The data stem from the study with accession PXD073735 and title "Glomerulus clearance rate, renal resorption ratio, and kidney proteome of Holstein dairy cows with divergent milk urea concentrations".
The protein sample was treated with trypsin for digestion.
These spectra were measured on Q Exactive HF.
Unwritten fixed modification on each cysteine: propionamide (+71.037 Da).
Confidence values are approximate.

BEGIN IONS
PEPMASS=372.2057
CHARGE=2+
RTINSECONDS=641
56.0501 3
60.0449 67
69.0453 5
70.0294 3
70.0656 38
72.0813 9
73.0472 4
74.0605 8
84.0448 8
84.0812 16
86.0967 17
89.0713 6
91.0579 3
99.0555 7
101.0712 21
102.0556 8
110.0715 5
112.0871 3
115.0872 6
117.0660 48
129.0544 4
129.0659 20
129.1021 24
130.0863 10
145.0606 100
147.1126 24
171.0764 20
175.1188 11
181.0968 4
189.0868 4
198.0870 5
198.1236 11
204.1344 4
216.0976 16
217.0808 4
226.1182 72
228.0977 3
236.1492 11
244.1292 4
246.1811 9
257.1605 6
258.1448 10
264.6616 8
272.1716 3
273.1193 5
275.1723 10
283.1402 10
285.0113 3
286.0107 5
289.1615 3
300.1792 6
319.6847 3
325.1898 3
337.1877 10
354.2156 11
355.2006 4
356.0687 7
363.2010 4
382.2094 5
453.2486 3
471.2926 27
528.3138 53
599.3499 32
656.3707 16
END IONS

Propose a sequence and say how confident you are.
SGAGPQVK 99%

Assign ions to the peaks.
145.06 [b2+] | 226.12 [internal-PQ] | 60.04 [a1+] | 528.31 [y5+] | 117.07 [a2+] | 70.07 [P immonium] | 599.35 [y6+] | 471.29 [y4+] | 147.11 [y1+] | 129.10 [y1-H2O+] | 101.07 [Q immonium] | 129.07 [internal-GA] | 84.08 [K-NH3 immonium] | 216.10 [b3+] | 656.37 [y7+] | 236.15 [y4++] | 198.12 [internal-PQ-CO] | 283.14 [internal-GPQ] | 130.09 [y1-NH3+] | 72.08 [V immonium] | 246.18 [y2+] | 264.66 [y5++] | 84.04 [Q-NH3 immonium] | 300.18 [y6++] | 198.09 [b3-H2O+] | 382.21 [internal-GPQV] | 273.12 [b4+] | 363.20 [precursor-H2O++]